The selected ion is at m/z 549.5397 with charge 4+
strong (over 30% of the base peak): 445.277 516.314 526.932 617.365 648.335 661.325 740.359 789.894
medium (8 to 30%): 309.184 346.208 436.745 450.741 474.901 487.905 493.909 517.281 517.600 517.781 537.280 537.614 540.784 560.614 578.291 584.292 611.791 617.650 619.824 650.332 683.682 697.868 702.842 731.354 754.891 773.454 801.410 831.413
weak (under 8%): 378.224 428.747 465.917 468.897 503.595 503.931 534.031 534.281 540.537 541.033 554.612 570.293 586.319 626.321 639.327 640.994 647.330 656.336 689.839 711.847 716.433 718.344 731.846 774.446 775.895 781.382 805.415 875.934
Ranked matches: not identified

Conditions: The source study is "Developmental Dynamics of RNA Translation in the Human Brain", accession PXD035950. The sample under study is from Homo sapiens. Experimental condition: material: cerebral cortex; time: adult. enzyme=trypsin. For these measurements the instrument was LTQ Orbitrap Velos and fragmentation was done by CID.